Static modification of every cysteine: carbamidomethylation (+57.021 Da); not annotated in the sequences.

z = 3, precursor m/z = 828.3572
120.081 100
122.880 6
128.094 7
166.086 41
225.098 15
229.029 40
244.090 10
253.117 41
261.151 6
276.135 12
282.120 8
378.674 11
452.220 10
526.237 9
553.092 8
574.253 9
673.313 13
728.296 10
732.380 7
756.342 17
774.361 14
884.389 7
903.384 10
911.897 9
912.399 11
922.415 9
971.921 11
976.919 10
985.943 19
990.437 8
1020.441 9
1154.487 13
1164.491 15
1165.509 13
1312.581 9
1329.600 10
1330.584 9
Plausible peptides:
- HSGPFFTFSSSFPGHSDFSSSSF (0.90)
Chemical formula: C115H147N27O36 | Calculated mass: 2482.0502 Da | Intensity explained: 57% | Cleavages seen: 9 of 22 | Protein match: DnaJ homolog subfamily B member 2 (DNAJB2, P25686) | Residues: 133-155 | Organism: Homo sapiens | Neutral mass: 2482.050 Da | Termini: one end was not made by the enzyme | Order taken from the database: H1-S2, P4-F5, F8-F12, P13-D17, F18-S21
Ion assignments:
120.081 → F immonium
166.086 → y1+
225.098 → b2+
253.117 → y2+
282.120 → b3+
378.674 → b7-H2O++
526.237 → b5+
673.313 → b6+
756.342 → b7-H2O+
774.361 → b7+
911.897 → b17++
912.399 → b17++ iso1
990.437 → b9-H2O+
1154.487 → y11+
1329.600 → b12+

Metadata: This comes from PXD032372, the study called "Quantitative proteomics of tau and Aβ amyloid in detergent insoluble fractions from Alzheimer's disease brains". The analysed material came from Homo sapiens. Recorded for this sample: material: frontal cortex; clinical group: Alzheimer's disease. The enzyme used for digestion was trypsin. The instrument was Orbitrap Eclipse, and the fragmentation method was HCD.